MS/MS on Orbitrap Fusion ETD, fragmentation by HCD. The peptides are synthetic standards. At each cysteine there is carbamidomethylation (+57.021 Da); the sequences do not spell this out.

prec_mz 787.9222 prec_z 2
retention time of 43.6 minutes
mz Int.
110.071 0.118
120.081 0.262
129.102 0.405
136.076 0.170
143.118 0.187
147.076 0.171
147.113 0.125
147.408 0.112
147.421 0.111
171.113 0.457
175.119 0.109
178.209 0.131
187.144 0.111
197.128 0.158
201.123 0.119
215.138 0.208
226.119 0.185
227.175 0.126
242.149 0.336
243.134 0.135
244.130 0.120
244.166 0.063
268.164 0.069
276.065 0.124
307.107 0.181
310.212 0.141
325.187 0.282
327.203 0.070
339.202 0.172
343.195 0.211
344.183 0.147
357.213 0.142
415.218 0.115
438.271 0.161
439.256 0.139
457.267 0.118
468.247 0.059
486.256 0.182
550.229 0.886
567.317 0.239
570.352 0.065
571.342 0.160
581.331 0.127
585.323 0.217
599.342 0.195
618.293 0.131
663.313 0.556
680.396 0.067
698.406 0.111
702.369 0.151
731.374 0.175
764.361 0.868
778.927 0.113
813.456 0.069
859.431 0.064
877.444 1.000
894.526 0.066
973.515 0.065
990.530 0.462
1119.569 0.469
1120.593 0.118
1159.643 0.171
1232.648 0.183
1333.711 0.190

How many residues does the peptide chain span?
Residues: 14.

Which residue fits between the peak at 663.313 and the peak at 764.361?
Measured gap 101.048 versus residue mass 101.048: a match to threonine (T).

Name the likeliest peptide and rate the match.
{"VAATLEILTLKDCQ": "90%"}

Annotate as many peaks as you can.
147.08 = y1 | 307.11 = y2 | 550.23 = y4 | 663.31 = y5 | 764.36 = y6 | 877.44 = y7 | 990.53 = y8 | 1119.57 = y9 | 1232.65 = y10 | 1333.71 = y11 | 171.11 = b2 | 242.15 = b3 | 343.20 = b4 | 585.32 = b6 | 698.41 = b7 | 859.43 = y7-18 | 325.19 = b4-18 | 438.27 = b5-18 | 567.32 = b6-18 | 680.40 = b7-18 | 894.53 = b9-18 | 143.12 = a2 | 778.93 = p-18(2+) | 187.14 = int. TL-28 | 197.13 = int. TL-18 | 215.14 = int. TL | 227.18 = int. IL | 243.13 = int. LE | 244.13 = int. KD | 276.07 = int. DC | 344.18 = int. TLE | 357.21 = int. LKD | 415.22 = int. ATLE | 457.27 = int. TLEI

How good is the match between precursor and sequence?
The computed m/z is 787.9265; the error is therefore -5.5 ppm.

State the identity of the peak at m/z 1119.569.
m/z 1119.569 is y9: the last 9 residues (EILTLKDCQ), charge 1+.